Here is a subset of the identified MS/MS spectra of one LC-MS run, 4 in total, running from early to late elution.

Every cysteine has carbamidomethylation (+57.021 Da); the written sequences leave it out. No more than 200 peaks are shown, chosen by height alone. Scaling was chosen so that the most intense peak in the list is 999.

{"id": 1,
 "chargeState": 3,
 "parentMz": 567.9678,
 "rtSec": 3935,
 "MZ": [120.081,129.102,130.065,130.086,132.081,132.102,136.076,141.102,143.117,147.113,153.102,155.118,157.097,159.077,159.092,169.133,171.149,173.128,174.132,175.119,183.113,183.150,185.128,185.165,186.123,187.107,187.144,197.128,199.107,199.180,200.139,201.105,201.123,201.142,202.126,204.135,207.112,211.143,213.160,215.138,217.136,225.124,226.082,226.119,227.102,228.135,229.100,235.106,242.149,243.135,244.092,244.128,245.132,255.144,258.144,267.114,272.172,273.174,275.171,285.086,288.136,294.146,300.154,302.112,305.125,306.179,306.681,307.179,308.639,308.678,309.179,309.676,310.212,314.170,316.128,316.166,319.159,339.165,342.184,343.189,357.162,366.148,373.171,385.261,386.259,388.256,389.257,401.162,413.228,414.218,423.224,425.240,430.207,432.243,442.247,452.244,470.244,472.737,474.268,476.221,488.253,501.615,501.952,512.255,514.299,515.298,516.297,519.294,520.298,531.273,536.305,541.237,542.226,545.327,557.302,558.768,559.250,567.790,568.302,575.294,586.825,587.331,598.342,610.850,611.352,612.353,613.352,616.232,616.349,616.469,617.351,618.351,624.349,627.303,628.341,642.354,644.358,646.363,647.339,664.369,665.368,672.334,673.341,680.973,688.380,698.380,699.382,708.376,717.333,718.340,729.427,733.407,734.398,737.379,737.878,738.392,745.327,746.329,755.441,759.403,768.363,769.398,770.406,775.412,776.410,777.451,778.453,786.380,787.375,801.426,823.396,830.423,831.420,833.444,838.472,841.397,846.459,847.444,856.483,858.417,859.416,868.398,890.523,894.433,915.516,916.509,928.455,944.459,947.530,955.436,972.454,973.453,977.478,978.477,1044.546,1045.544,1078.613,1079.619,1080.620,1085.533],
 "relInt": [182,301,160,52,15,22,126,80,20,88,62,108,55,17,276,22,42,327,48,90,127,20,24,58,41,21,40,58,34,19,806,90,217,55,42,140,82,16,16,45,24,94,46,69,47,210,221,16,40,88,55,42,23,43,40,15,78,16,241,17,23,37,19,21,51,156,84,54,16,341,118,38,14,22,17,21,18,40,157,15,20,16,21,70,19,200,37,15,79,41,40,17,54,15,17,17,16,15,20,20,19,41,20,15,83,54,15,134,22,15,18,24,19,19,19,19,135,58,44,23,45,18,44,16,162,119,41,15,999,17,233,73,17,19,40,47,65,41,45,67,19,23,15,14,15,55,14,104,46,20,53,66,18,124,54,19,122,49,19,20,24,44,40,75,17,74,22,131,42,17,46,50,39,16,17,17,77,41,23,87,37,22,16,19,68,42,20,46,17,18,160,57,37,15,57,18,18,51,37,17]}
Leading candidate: NIWDKEWIPMIAGK via the M+1 peak
Reliability: near certain
Lower-ranked matches: none in contention
Marked peaks: 616.349 [y6], 200.139 [a2], 308.678 [y6 2+], 129.102 [y1-H2O], 159.092 [W immonium], 275.171 [y3], 617.351 [y6 isotope], 229.100 [internal-PM], 228.135 [b2], 388.256 [y4], 972.454 [b7], 342.184 [internal-IPM], 204.135 [y2], 559.250 [internal-WDKE], 519.294 [y5], 786.380 [b6], 737.379 [y12 2+], 309.179 [y6 2+ isotope], 201.105 [internal-PM-CO], 147.113 [y1], 618.351 [y6 2nd isotope], 915.516 [y8], 1044.546 [y9], 973.453 [b7 isotope], 201.142 [a2 isotope], 430.207 [internal-WDK], 737.878 [y12 2+ isotope], 729.427 [y7], 130.086 [y1-NH3], 944.459 [a7], 586.825 [y10 2+], 244.128 [internal-DK], 414.218 [b3], 186.123 [y2-H2O], 258.144 [y3-NH3], 242.149 [internal-IAG], 389.257 [y4 isotope], 185.128 [internal-IA], 768.363 [b6-H2O], 217.136 [internal-MI-CO], 288.136 [internal-EW-CO], 245.132 [internal-MI], 520.298 [y5 isotope], 302.112 [internal-WD], 373.171 [internal-DKE], 187.107 [y2-NH3], 316.166 [internal-MIA], 183.150 [internal-IP-CO], 587.331 [y10 2+ isotope], 1045.544 [y9 isotope], 955.436 [b7-NH3], 1085.533 [b8], 316.128 [internal-EW], 470.244 [internal-PMIAG], 211.143 [internal-IP], 343.189 [internal-IPM isotope]

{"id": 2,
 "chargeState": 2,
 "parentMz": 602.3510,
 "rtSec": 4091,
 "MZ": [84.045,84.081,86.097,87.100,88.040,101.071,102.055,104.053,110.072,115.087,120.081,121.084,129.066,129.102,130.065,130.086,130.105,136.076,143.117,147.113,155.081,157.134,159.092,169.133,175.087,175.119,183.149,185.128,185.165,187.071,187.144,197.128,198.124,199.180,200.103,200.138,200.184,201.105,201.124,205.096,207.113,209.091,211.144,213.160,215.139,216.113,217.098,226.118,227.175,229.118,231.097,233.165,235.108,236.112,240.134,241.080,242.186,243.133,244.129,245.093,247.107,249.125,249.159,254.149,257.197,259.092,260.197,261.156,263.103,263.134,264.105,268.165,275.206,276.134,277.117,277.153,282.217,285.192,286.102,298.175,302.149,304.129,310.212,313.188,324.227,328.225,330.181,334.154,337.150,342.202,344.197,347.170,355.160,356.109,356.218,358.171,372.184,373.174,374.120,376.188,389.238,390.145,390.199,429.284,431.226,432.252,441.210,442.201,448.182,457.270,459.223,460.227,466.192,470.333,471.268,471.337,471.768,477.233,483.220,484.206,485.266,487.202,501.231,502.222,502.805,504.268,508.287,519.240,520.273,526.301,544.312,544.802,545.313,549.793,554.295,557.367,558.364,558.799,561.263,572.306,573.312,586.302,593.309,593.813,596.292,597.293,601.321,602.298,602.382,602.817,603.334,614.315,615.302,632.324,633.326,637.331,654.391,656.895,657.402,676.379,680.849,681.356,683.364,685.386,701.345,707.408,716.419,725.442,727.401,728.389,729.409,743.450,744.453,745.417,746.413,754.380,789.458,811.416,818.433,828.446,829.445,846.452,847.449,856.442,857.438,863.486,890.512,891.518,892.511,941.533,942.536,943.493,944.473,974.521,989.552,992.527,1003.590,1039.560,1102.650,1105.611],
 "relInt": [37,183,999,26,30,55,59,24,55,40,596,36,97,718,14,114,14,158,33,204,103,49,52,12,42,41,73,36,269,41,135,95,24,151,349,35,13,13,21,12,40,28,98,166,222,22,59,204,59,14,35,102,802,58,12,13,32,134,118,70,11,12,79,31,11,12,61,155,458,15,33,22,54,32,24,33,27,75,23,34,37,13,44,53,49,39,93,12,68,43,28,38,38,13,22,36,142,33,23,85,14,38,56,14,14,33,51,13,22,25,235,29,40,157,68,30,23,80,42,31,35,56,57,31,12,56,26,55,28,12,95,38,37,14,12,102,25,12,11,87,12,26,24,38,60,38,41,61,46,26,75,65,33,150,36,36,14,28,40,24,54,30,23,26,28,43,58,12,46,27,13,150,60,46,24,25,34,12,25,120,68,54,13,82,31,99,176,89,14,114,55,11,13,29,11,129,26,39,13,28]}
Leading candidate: GAALFWSPLIK via the M+1 peak
Reliability: near certain
Lower-ranked matches: none in contention
Marked peaks: 86.097 [L/I immonium], 129.102 [y1-H2O], 120.081 [F immonium], 200.103 [b3], 147.113 [y1], 84.081 [K-NH3 immonium], 890.512 [y7], 470.333 [y4], 743.450 [y6], 130.086 [y1-NH3], 557.367 [y5], 129.066 [b2], 891.518 [y7 isotope], 285.192 [a4], 260.197 [y2], 744.453 [y6 isotope], 101.071 [a2], 313.188 [b4], 159.092 [W immonium], 324.227 [internal-PLI], 121.084 [F immonium isotope], 298.175 [internal-SPL], 242.186 [y2-H2O], 471.337 [y4 isotope], 1003.590 [y8], 87.100 [L/I immonium isotope], 130.105 [y1-H2O isotope], 201.105 [b3 isotope], 725.442 [y6-H2O]

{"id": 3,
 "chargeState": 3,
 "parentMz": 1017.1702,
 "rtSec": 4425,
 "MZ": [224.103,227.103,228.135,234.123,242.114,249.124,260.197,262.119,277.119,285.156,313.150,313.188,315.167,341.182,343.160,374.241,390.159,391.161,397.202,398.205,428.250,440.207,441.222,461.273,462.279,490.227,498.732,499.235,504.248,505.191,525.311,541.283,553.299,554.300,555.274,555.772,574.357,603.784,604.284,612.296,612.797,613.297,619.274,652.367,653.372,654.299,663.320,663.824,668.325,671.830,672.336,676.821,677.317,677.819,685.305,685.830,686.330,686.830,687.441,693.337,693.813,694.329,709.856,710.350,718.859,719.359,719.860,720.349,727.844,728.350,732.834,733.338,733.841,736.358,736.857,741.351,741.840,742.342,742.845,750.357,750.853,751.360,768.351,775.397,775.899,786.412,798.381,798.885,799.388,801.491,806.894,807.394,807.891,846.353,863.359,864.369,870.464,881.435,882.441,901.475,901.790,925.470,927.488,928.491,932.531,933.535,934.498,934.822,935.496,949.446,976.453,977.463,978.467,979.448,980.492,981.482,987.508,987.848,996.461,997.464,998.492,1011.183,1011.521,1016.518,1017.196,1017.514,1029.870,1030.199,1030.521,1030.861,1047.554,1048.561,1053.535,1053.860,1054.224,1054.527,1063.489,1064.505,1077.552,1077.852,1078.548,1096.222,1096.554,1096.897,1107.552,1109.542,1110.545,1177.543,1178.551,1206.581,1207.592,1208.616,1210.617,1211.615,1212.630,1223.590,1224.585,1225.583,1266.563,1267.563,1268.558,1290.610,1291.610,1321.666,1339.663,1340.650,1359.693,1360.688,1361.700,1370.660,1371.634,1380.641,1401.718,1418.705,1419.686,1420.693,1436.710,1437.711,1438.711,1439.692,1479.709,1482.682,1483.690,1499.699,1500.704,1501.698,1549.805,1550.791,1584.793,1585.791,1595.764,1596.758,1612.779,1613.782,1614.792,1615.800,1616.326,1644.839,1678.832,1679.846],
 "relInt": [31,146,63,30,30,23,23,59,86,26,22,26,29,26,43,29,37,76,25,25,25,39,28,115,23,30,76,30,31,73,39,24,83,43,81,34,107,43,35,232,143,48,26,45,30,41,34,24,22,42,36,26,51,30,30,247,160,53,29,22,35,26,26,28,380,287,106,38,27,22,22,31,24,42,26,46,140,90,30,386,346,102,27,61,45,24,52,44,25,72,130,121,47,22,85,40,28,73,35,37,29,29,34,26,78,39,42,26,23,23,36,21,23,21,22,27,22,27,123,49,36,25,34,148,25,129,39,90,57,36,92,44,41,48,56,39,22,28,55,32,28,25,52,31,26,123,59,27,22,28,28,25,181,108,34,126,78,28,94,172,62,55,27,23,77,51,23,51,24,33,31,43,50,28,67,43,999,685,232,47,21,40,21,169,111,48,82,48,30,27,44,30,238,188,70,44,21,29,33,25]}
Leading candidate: KHMEQNLDLNFEIPEYDMNILSNLK via the M+1 peak
Reliability: near certain
Lower-ranked matches: none in contention
Marked peaks: 1436.710 [y12], 1437.711 [y12 isotope], 750.357 [b12 2+], 718.859 [y12 2+], 750.853 [b12 2+ isotope], 719.359 [y12 2+ isotope], 685.830 [b11 2+], 1612.779 [b13], 612.296 [b10 2+], 1438.711 [y12 2nd isotope], 1613.782 [b13 isotope], 1210.617 [y10], 1499.699 [b12], 686.330 [b11 2+ isotope], 227.103 [internal-PE], 612.797 [b10 2+ isotope], 741.840 [b12-NH3 2+], 806.894 [b13 2+], 1223.590 [b10], 996.461 [b8], 1109.542 [b9], 807.394 [b13 2+ isotope], 461.273 [y4], 1500.704 [b12 isotope], 1211.615 [y10 isotope], 574.357 [y5], 719.860 [y12 2+ 2nd isotope], 751.360 [b12 2+ 2nd isotope], 1047.554 [y9], 742.342 [b12-NH3 2+ isotope], 277.119 [internal-FE], 1549.805 [y13], 555.274 [b9 2+], 932.531 [y8], 1224.585 [b10 isotope], 1339.663 [y11], 391.161 [internal-NFE], 498.732 [b8 2+], 505.191 [internal-PEYD], 881.435 [b7], 801.491 [y7], 1614.792 [b13 2nd isotope], 1419.686 [y12-NH3], 228.135 [internal-NL], 775.397 [y13 2+], 1110.545 [b9 isotope], 262.119 [internal-NF], 1030.521 [y9-NH3], 686.830 [b11 2+ 2nd isotope], 798.381 [b13-NH3 2+], 677.317 [b11-NH3 2+], 997.464 [b8 isotope], 613.297 [b10 2+ 2nd isotope], 1501.698 [b12 2nd isotope], 807.891 [b13 2+ 2nd isotope], 741.351 [b12-H2O 2+], 775.899 [y13 2+ isotope], 1048.561 [y9 isotope], 798.885 [b13-NH3 2+ isotope], 1595.764 [b13-NH3], 1615.800 [b13 3rd isotope], 603.784 [b10-NH3 2+], 343.160 [internal-NLD], 1420.693 [y12-NH3 isotope], 654.299 [b5], 1482.682 [b12-NH3], 933.535 [y8 isotope], 604.284 [b10-NH3 2+ isotope], 882.441 [b7 isotope], 555.772 [b9 2+ isotope], 1370.660 [b11], 1678.832 [y14], 504.248 [internal-LNFE], 499.235 [b8 2+ isotope], 1596.758 [b13-NH3 isotope], 490.227 [b8-NH3 2+], 234.123 [internal-NF-CO], 1584.793 [a13], 742.845 [b12-NH3 2+ 2nd isotope], 677.819 [b11-NH3 2+ isotope], 687.441 [y6], 374.241 [y3], 315.167 [internal-LSN], 1225.583 [b10 2nd isotope], 441.222 [b7 2+], 1418.705 [y12-H2O], 710.350 [y12-NH3 2+], 1585.791 [a13 isotope], 768.351 [b6], 676.821 [b11-H2O 2+], 709.856 [y12-H2O 2+], 428.250 [internal-NILS], 799.388 [b13-NH3 2+ 2nd isotope], 397.202 [b3], 1679.846 [y14 isotope], 249.124 [internal-FE-CO], 1321.666 [y11-H2O], 260.197 [y2], 462.279 [y4 isotope], 979.448 [b8-NH3], 1483.690 [b12-NH3 isotope]

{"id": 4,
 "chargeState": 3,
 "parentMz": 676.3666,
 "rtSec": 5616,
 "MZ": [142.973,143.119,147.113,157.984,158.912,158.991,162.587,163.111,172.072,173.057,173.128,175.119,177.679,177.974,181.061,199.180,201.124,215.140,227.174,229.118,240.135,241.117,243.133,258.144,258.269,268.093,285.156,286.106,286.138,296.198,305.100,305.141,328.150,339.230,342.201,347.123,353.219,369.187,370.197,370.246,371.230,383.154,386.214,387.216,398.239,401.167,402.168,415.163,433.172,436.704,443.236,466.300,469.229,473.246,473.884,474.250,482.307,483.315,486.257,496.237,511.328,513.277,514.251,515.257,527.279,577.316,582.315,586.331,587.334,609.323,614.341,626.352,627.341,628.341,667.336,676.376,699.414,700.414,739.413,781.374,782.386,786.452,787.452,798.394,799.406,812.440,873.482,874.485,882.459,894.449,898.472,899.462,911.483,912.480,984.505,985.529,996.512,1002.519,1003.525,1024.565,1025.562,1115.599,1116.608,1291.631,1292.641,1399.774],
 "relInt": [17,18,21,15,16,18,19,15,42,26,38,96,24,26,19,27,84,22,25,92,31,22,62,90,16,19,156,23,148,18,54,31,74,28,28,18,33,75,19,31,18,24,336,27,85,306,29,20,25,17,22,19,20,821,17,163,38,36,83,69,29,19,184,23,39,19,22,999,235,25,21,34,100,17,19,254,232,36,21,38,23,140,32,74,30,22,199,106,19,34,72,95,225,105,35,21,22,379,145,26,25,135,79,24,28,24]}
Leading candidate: DGIDILGNIIESSILSPNR via the M+1 peak
Reliability: near certain
Lower-ranked matches: none in contention
Marked peaks: 586.331 [y5], 473.246 [y4], 1002.519 [y9], 386.214 [y3], 401.167 [b4], 587.334 [y5 isotope], 699.414 [y6], 911.483 [b9], 873.482 [y8], 514.251 [b5], 474.250 [y4 isotope], 285.156 [y5-NH3 2+], 286.138 [b3], 1003.525 [y9 isotope], 786.452 [y7], 1115.599 [y10], 874.485 [y8 isotope], 912.480 [b9 isotope], 627.341 [b6], 175.119 [y1], 229.118 [internal-ID], 258.144 [a3], 398.239 [internal-ILGN], 201.124 [internal-SI], 486.257 [a5], 1116.608 [y10 isotope], 369.187 [y3-NH3], 798.394 [b8], 496.237 [b5-H2O], 243.133 [internal-IE], 172.072 [internal-GN], 173.128 [internal-SI-CO], 781.374 [b8-NH3], 700.414 [y6 isotope], 984.505 [y9-H2O], 894.449 [b9-NH3], 787.452 [y7 isotope], 402.168 [b4 isotope], 342.201 [internal-IDI], 387.216 [y3 isotope], 199.180 [internal-IL-CO], 173.057 [b2], 1024.565 [b10], 609.323 [b6-H2O], 227.174 [internal-IL], 1025.562 [b10 isotope], 383.154 [b4-H2O], 1399.774 [y13], 515.257 [b5 isotope], 215.140 [internal-IE-CO], 628.341 [b6 isotope]

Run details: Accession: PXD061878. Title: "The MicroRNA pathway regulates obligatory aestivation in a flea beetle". Origin (species): Psylliodes chrysocephalus. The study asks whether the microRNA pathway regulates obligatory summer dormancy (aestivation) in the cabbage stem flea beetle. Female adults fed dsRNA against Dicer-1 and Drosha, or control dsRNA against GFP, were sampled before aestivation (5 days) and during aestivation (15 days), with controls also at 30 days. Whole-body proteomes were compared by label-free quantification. Conditions of this sample: material: whole body, adult females (pool of 4). Digestion was done with trypsin. Instrument: Q Exactive (fragmentation by HCD).